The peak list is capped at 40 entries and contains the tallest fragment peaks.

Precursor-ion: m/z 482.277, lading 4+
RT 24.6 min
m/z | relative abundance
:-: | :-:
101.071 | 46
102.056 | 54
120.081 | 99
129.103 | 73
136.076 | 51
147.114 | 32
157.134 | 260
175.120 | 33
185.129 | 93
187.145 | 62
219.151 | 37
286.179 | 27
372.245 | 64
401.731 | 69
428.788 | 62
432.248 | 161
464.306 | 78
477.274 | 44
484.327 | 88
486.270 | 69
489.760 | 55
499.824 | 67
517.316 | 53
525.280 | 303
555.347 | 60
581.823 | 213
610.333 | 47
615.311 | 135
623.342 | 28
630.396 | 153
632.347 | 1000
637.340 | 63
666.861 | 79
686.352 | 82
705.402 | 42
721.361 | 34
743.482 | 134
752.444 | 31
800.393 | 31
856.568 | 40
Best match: LRSEEANQAALLLDRVK - very high
Calculated mass: 1925.0694 Da
Explained intensity: 31%
Measured neutral mass: 1925.079 Da
Peak labels:
y1	147.11
y4	517.32
y5	630.40
y6	743.48
y6^2	372.25
y7	856.57
y7^2	428.79
y8^2	464.31
y9^2	499.82
b4	486.27
b5	615.31
b6	686.35
b7	800.39
b13^2	705.40
y1-18	129.10
y10-17^2	555.35
immonium Q	101.07
immonium E	102.06

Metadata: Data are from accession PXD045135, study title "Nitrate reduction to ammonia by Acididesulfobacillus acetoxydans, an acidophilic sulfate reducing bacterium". Species sampled: Acididesulfobacillus acetoxydans. Digestion protease: trypsin. Instrument: Orbitrap Exploris 480 (fragmentation by HCD).